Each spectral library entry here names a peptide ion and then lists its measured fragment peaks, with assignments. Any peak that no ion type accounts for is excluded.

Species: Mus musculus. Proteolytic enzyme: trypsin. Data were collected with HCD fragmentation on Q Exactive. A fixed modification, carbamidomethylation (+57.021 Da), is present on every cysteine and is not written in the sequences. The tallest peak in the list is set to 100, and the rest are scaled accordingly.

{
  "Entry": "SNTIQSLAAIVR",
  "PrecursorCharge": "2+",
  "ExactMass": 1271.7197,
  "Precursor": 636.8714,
  "mz_array": [101.071,158.092,173.129,175.119,185.056,185.128,187.145,197.129,201.123,202.082,215.139,216.098,242.150,274.188,275.136,285.120,303.130,387.272,398.205,458.310,527.324,529.346,642.426,729.465,839.511,840.491,857.522,970.609],
  "intensity_array": [22,6,6,35,9,6,23,13,12,58,10,9,13,10,11,70,61,13,29,10,7,28,17,60,7,14,100,27],
  "ion": ["Q immonium","y1-NH3","internal-SL-CO","y1","b2-NH3","internal-LA","internal-TI-CO","internal-TI-H2O","internal-SL","b2","internal-TI","internal-NT","internal-IQ","y2","a3","b3-H2O","b3","y3","b4-H2O","y4","y10-H2O^2+","y5","y6","y7","y8-H2O","y8-NH3","y8","y9"]
}
Est. probability: 99%

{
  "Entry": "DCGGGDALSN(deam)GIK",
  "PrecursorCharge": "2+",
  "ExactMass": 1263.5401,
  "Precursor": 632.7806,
  "mz_array": [88.040,129.102,130.086,147.113,230.077,248.070,260.198,276.065,317.217,432.245,519.277,623.777,703.397,932.469,989.487],
  "intensity_array": [26,93,41,100,21,36,17,67,52,39,28,21,27,28,93],
  "ion": ["a1","y1-H2O","y1-NH3","y1","internal-GGD","a2","y2","b2","y3","y4","y5","precursor-H2O^2+","y7","y10","y11"]
}
Est. probability: 99%